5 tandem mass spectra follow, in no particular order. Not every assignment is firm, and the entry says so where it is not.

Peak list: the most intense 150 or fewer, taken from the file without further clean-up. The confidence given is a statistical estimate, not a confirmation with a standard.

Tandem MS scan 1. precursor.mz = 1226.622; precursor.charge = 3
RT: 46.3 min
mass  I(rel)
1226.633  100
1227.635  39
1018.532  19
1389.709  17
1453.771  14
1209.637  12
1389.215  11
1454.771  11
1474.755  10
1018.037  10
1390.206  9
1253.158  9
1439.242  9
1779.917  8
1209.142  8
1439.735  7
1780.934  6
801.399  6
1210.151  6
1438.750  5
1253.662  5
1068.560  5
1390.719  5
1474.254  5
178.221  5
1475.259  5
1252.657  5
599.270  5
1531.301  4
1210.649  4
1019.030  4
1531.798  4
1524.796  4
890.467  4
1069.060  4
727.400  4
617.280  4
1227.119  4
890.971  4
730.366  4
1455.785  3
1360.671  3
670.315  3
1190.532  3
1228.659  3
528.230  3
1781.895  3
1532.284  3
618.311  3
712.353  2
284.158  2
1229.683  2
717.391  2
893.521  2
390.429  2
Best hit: EDSTLALAVGSESPLATPASPSAAPEPEKGVVSVQER via the M+1 peak (probable)
Modified residues: none
Cleavages seen: 14 of 36
From protein: Uncharacterized protein KIAA1671 (KIAA1671, Q9BY89)
Peak annotations:
618.311,y5
717.391,y6
1453.771,y13
727.400,y13++
1524.796,y14
1779.917,y17
890.467,y17++
1018.037,y20++
1068.560,y21++
1209.142,y24++
1252.657,y25++
1360.671,y27++
1389.215,y28++
1438.750,y29++
1474.254,y30++
617.280,b6
730.366,b7
801.399,b8
528.230,b5-H2O
599.270,b6-H2O
712.353,b7-H2O
890.971,y17++ iso1
1018.532,y20++ iso1
1019.030,y20++ iso2
1069.060,y21++ iso1
1209.637,y24++ iso1
1253.158,y25++ iso1
1253.662,y25++ iso2
1389.709,y28++ iso1
1390.206,y28++ iso2
1390.719,y28++ iso3
1439.242,y29++ iso1
1439.735,y29++ iso2
1454.771,y13 iso1
1455.785,y13 iso2
1474.755,y30++ iso1
1475.259,y30++ iso2
1780.934,y17 iso1

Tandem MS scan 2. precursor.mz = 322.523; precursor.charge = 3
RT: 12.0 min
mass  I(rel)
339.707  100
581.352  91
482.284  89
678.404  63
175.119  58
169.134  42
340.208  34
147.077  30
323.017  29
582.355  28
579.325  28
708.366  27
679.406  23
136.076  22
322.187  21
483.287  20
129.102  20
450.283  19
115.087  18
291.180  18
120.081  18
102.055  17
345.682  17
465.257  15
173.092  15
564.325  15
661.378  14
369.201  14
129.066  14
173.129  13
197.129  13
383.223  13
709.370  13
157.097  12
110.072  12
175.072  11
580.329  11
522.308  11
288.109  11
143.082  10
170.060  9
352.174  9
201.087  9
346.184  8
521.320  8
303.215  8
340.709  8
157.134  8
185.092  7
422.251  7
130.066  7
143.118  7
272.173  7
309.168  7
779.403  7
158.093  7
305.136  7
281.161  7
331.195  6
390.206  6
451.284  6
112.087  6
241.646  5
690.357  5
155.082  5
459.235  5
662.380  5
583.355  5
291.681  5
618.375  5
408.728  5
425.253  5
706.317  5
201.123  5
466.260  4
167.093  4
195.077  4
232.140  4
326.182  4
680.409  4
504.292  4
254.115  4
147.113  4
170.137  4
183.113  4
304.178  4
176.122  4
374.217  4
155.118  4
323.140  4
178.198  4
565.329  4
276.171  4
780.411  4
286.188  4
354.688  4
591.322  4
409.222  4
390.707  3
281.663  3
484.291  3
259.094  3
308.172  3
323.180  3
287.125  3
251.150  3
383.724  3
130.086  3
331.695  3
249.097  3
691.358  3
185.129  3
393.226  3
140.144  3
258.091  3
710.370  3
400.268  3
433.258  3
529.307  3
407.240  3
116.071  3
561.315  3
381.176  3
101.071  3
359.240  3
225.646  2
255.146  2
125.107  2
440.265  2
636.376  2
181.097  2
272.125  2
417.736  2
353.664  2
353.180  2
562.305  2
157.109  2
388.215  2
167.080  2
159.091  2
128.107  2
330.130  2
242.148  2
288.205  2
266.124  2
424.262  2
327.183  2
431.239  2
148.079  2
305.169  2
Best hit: LSSPVLH[Carbamidomethyl]R (favoured)
Peak annotations:
175.119,y1
369.201,y2
482.284,y3
241.646,y3++
581.352,y4
291.180,y4++
678.404,y5
339.707,y5++
383.223,y6++
201.123,b2
157.109,y1-H2O
158.093,y1-NH3
352.174,y2-NH3
465.257,y3-NH3
564.325,y4-NH3
661.378,y5-NH3
331.195,y5-NH3++
374.217,y6-H2O++
417.736,y7-H2O++
183.113,b2-H2O
173.129,a2
147.077,int. SS-CO
157.097,int. SP-CO
167.080,int. SP-H2O
169.134,int. PV-CO
175.072,int. SS
185.092,int. SP
197.129,int. PV
254.115,int. SSP-H2O
272.125,int. SSP
308.172,int. LH[Carbamidomethyl]
407.240,int. VLH[Carbamidomethyl]
504.292,int. PVLH[Carbamidomethyl]
110.072,H immonium
112.087,R-NH3 immonium
148.079,int. SS-CO iso1
170.137,int. PV-CO iso1
176.122,y1 iso1
242.148,y3++ iso1
291.681,y4++ iso1
331.695,y5-NH3++ iso1
340.208,y5++ iso1
340.709,y5++ iso2
353.180,y2-NH3 iso1
383.724,y6++ iso1
466.260,y3-NH3 iso1
483.287,y3 iso1
484.291,y3 iso2
565.329,y4-NH3 iso1
582.355,y4 iso1
583.355,y4 iso2
662.380,y5-NH3 iso1
679.406,y5 iso1
680.409,y5 iso2

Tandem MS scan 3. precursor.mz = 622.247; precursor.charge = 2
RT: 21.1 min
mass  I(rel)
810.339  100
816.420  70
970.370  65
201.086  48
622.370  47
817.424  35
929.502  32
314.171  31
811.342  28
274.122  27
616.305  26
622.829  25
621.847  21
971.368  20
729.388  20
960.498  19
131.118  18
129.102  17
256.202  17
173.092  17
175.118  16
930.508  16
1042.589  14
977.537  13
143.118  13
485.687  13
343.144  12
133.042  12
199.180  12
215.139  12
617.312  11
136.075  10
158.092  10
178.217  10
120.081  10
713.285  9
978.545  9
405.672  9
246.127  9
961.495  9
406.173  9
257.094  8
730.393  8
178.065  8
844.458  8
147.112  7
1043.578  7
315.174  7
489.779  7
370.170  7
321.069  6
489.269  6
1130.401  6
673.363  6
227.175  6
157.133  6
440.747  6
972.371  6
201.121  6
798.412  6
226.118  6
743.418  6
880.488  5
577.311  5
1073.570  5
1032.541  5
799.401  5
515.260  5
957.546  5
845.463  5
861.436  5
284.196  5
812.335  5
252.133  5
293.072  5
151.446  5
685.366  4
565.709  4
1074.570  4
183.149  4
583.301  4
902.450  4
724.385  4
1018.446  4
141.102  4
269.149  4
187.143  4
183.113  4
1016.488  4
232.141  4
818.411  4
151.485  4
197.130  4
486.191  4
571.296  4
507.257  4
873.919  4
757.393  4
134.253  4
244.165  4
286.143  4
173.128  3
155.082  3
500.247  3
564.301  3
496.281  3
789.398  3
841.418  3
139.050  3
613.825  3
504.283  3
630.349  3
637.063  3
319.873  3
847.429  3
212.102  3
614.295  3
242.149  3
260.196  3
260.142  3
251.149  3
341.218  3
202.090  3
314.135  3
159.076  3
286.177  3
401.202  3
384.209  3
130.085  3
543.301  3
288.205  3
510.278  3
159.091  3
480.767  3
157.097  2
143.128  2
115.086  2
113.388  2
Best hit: LC[Carbamidomethyl]C[Carbamidomethyl]PC[Propionamide]C[Carbamidomethyl]FGR (favoured)
Peak annotations:
175.118,y1
232.141,y2
713.285,y5
810.339,y6
405.672,y6++
970.370,y7
485.687,y7++
1130.401,y8
565.709,y8++
274.122,b2
158.092,y1-NH3
246.127,a2
120.081,F immonium
133.042,C(cam) immonium
406.173,y6++ iso1
486.191,y7++ iso1
811.342,y6 iso1
971.368,y7 iso1
972.371,y7 iso2

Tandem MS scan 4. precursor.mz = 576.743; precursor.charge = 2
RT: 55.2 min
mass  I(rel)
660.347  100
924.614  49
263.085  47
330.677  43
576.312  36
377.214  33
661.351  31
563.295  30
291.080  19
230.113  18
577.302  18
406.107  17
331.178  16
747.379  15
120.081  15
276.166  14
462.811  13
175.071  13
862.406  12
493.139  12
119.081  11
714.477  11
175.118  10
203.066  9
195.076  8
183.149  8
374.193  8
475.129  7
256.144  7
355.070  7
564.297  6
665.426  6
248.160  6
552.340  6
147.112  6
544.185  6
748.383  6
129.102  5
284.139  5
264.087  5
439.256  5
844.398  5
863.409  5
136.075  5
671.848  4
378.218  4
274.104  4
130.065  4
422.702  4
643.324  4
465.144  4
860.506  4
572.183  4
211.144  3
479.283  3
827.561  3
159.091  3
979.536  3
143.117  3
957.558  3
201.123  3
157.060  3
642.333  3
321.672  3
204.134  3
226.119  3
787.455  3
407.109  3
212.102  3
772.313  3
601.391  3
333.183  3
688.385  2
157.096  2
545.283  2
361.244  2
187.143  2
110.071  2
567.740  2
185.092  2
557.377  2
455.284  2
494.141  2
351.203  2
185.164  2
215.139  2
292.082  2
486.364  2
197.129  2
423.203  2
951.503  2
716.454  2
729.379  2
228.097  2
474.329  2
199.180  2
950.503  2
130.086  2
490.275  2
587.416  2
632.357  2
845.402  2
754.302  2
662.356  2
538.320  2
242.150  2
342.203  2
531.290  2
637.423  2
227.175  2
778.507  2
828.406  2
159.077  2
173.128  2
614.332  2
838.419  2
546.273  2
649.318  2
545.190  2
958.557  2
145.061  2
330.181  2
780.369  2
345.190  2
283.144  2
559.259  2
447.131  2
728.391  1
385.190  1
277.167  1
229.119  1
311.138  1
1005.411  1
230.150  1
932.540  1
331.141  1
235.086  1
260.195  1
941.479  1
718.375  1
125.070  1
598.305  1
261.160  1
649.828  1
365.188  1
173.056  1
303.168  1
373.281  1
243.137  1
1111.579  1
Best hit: C[Pyro-carbamidomethyl]FDSPWTTR (favoured)
Peak annotations:
175.118,y1
276.166,y2
377.214,y3
563.295,y4
660.347,y5
330.677,y5++
747.379,y6
374.193,y6++
862.406,y7
291.080,b2
406.107,b3
493.139,b4
545.283,y4-H2O
546.273,y4-NH3
642.333,y5-H2O
643.324,y5-NH3
321.672,y5-H2O++
365.188,y6-H2O++
844.398,y7-H2O
422.702,y7-H2O++
475.129,b4-H2O
572.183,b5-H2O
263.085,a2
465.144,a4
567.740,precursor-H2O++
157.096,int. SP-CO
175.071,int. DS-CO
185.092,int. SP
203.066,int. DS
256.144,int. PW-CO
284.139,int. PW
385.190,int. PWT
120.081,F immonium
159.091,W immonium
264.087,a2 iso1
277.167,y2 iso1
292.082,b2 iso1
331.178,y5++ iso1
378.218,y3 iso1
407.109,b3 iso1
423.203,y7-H2O++ iso1
494.141,b4 iso1
564.297,y4 iso1
661.351,y5 iso1
662.356,y5 iso2
748.383,y6 iso1
845.402,y7-H2O iso1
863.409,y7 iso1

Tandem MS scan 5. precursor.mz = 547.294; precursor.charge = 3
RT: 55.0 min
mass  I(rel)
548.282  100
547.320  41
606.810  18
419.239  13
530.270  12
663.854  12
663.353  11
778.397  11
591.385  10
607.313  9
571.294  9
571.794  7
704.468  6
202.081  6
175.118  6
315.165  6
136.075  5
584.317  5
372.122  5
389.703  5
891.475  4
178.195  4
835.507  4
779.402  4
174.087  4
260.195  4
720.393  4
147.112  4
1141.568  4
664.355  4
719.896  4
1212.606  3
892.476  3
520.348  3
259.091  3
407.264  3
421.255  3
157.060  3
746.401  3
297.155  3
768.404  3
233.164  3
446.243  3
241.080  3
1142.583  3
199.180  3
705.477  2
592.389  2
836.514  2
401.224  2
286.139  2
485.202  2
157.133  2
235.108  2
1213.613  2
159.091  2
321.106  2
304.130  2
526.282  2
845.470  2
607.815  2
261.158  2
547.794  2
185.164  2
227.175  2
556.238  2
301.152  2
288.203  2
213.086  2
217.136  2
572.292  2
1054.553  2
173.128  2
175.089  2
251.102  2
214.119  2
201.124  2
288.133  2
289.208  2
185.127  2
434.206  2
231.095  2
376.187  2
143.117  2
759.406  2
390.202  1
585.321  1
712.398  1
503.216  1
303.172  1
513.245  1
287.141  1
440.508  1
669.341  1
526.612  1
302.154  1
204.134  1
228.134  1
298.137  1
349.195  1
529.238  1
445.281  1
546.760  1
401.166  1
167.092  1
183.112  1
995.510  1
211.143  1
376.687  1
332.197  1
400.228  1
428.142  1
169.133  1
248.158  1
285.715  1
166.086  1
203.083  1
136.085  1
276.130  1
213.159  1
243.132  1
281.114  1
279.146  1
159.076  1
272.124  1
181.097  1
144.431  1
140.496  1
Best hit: NSLLASYIH[Carbamidomethyl]YVFR (probable)
Modified residues: carbamidomethylation on H9
Cleavages seen: 10 of 12
From protein: Dedicator of cytokinesis protein 7 (DOCK7, Q96N67)
Peak annotations:
175.118,y1
421.255,y3
584.317,y4
778.397,y5
389.703,y5++
891.475,y6
446.243,y6++
1054.553,y7
1141.568,y8
571.294,y8++
1212.606,y9
606.810,y9++
663.353,y10++
719.896,y11++
202.081,b2
315.165,b3
297.155,b3-H2O
298.137,b3-NH3
174.087,a2
136.075,Y immonium
203.083,b2 iso1
390.202,y5++ iso1
571.794,y8++ iso1
572.292,y8++ iso2
585.321,y4 iso1
607.313,y9++ iso1
607.815,y9++ iso2
663.854,y10++ iso1
664.355,y10++ iso2
720.393,y11++ iso1
779.402,y5 iso1
892.476,y6 iso1
1213.613,y9 iso1

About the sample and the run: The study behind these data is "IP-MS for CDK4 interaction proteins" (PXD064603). Sample: Homo sapiens. Recorded for this sample: strain: HEK-293T; material: cells; genotype: Flag empty vector; treatment: anti-Flag immunoprecipitation; time: 48 h after transfection; extract: Flag M2-agarose pull-down, SDS-PAGE. The proteins were cleaved with trypsin. Which instrument and fragmentation? Orbitrap Fusion Lumos and HCD.